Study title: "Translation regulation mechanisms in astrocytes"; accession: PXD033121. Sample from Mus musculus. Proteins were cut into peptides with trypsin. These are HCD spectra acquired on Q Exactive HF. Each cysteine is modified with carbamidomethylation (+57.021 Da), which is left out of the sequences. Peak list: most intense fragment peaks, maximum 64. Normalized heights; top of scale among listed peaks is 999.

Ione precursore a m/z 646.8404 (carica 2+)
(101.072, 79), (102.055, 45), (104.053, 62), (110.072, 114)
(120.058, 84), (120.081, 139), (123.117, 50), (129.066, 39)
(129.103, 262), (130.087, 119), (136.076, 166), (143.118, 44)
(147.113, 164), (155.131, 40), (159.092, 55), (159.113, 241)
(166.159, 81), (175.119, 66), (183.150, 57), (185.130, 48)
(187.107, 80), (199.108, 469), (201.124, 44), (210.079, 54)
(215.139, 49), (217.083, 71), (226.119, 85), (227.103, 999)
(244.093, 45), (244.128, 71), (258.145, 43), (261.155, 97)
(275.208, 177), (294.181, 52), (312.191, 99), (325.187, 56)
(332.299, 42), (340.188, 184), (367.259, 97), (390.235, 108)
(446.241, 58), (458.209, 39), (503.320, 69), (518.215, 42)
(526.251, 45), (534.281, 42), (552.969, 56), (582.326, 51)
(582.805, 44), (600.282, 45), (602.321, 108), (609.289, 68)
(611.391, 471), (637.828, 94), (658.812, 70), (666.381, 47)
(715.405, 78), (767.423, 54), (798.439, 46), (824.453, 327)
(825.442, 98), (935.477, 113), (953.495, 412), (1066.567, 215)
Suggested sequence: (+26)-EAIEGTYIDKK (prob. 0.90)
Modified residues: an acetaldehyde adduct on the N-terminus
Matched intensity: 58%
Bond coverage: 9 of 10
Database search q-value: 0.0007
Precursor neutral mass: 1291.666 Da
Order not shown by the fragments: E1-A2
Peaks accounted for:
  147.113 y1
  275.208 y2
  390.235 y3
  503.320 y4
  666.381 y5
  767.423 y6
  824.453 y7
  953.495 y8
  1066.567 y9
  227.103 b2
  340.188 b3
  526.251 b5
  129.103 y1-18
  130.087 y1-17
  935.477 y8-18
  609.289 b6-18
  199.108 a2
  312.191 a3
  637.828 prec-18^2+
  185.130 int(AI)
  244.128 int(DK)
  102.055 imm(E)
  136.076 imm(Y)